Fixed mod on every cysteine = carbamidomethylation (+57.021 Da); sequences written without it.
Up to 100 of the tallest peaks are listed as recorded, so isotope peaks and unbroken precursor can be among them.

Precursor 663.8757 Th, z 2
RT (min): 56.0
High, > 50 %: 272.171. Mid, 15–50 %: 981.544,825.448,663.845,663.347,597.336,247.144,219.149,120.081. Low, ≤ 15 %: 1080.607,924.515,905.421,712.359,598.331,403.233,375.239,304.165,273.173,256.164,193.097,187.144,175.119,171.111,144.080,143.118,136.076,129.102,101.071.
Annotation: 175.119: y1 +R | 272.171: y2 +P | 597.336: y5 +PID | 712.359: y6 +D | 825.448: y7 +I | 924.515: y8 +V | 981.544: y9 +G | 1080.607: y10 +V | 247.144: b2 +VF | 403.233: b4 +VG | 219.149: a2 | 375.239: a4 | 256.164: int(VGV) | 304.165: int(FVG) | 120.081: imm(F) | 273.173: y2 M+1
Peptide call: VFVGVIDPIDPR (almost certain, 99%)
Molecular formula: C62H99N15O17
Calculated mass: 1325.7343 Da
Mass error: +1.9 ppm
Share of listed intensity explained: 82%
Backbone bonds with an ion: 8 of 11
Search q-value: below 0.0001
Organism: Amycolatopsis mediterranei
Neutral mass: 1325.737 Da
Order not shown by the fragments: V1-F2, P8-D10

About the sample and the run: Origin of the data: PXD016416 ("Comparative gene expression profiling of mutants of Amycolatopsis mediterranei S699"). Organism: Amycolatopsis mediterranei S699. Protein cleavage by trypsin. Measurements were performed with Q Exactive as the instrument.